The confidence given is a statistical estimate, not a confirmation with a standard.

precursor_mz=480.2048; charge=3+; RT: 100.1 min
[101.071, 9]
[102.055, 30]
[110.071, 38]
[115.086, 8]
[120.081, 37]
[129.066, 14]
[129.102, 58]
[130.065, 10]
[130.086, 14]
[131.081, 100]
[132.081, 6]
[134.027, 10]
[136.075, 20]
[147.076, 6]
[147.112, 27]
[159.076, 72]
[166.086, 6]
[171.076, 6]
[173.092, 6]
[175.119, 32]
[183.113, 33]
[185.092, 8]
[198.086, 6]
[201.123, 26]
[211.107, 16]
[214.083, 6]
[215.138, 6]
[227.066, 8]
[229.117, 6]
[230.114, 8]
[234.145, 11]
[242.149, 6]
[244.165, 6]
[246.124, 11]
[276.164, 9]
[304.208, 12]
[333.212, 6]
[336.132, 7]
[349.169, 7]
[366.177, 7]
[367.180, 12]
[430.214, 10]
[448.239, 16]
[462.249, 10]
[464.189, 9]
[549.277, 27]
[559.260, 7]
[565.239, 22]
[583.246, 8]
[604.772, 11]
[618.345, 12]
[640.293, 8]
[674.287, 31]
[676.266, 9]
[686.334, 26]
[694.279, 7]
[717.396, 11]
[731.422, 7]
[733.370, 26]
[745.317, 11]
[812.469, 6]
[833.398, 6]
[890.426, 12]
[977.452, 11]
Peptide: RSWEDAETQC[Carboxymethyl]R
Assignment confidence: strong, 90%
Chemical formula: C57H87N19O23S
Monoisotopic mass: 1437.5943 Da
Share of listed intensity explained: 18%
Observed mass: 1437.593 Da
Residues the ladder does not order: R1-W3
Assigned peaks:
[101.071, 9] "imm. Q"
[102.055, 30] "imm. E"
[110.071, 38] "?"
[115.086, 8] "?"
[120.081, 37] "?"
[129.066, 14] "?"
[129.102, 58] "?"
[130.065, 10] "?"
[130.086, 14] "?"
[131.081, 100] "?"
[132.081, 6] "?"
[134.027, 10] "?"
[136.075, 20] "?"
[147.076, 6] "?"
[147.112, 27] "?"
[159.076, 72] "?"
[166.086, 6] "?"
[171.076, 6] "?"
[173.092, 6] "?"
[175.119, 32] "y1"
[183.113, 33] "?"
[185.092, 8] "?"
[198.086, 6] "?"
[201.123, 26] "?"
[211.107, 16] "?"
[214.083, 6] "?"
[215.138, 6] "?"
[227.066, 8] "?"
[229.117, 6] "?"
[230.114, 8] "?"
[234.145, 11] "?"
[242.149, 6] "?"
[244.165, 6] "?"
[246.124, 11] "?"
[276.164, 9] "?"
[304.208, 12] "?"
[333.212, 6] "?"
[336.132, 7] "y2"
[349.169, 7] "?"
[366.177, 7] "?"
[367.180, 12] "?"
[430.214, 10] "b3"
[448.239, 16] "?"
[462.249, 10] "?"
[464.189, 9] "y3"
[549.277, 27] "?"
[559.260, 7] "b4"
[565.239, 22] "y4"
[583.246, 8] "?"
[604.772, 11] "?"
[618.345, 12] "?"
[640.293, 8] "?"
[674.287, 31] "b5"
[676.266, 9] "y5-H2O"
[686.334, 26] "?"
[694.279, 7] "y5"
[717.396, 11] "?"
[731.422, 7] "?"
[733.370, 26] "?"
[745.317, 11] "b6"
[812.469, 6] "?"
[833.398, 6] "?"
[890.426, 12] "?"
[977.452, 11] "?"

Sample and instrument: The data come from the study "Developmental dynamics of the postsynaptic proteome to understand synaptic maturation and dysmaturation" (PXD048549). Species in the dataset: Callithrix jacchus and Mus musculus. The sample: health: normal; time: adult; extract: postsynaptic density fraction. The enzyme used for digestion was trypsin. Fragment spectra were generated by HCD and measured on Q Exactive HF-X.